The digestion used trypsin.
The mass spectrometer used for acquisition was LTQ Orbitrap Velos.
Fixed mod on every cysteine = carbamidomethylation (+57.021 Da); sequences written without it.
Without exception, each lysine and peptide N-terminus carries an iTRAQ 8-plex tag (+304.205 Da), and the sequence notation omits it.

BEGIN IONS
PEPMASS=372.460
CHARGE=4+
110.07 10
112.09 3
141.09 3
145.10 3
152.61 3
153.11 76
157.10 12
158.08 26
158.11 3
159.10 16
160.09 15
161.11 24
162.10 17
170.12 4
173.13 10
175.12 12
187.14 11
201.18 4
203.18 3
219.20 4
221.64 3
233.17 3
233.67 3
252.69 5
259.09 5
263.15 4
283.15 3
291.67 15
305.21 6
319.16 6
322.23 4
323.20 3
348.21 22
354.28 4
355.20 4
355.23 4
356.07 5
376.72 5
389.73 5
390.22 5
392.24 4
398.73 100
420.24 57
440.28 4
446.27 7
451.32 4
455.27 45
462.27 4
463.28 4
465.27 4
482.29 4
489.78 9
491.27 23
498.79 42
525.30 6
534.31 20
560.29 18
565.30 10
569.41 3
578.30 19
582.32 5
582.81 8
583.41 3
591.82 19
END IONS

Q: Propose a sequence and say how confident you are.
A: DASLTIGHGRR
Confidence in the match: 0.90

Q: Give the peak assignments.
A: 110.07 -> immonium H; 112.09 -> immonium R-17; 175.12 -> y1; 263.15 -> y4^2; 283.15 -> y5-17^2; 291.67 -> y5^2; 348.21 -> y6^2; 389.73 -> y7-18^2; 390.22 -> y7-17^2; 392.24 -> a1; 398.73 -> y7^2; 420.24 -> b1; 446.27 -> y8-18^2; 455.27 -> y8^2; 463.28 -> a2; 489.78 -> y9-18^2; 491.27 -> b2; 498.79 -> y9^2; 525.30 -> y4; 534.31 -> y10^2; 560.29 -> b3-18; 565.30 -> y5-17; 578.30 -> b3; 582.32 -> y5

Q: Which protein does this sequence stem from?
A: ABC transporter domain-containing protein (PTTT1_LOCUS19534, A0A8J9T204), residues 81 to 91.

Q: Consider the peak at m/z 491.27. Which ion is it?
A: Identity of m/z 491.27: b2 - the first 2 residues (DA), charge 1+.

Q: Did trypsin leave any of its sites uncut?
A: Missed cleavages: 1; C-terminal to R10.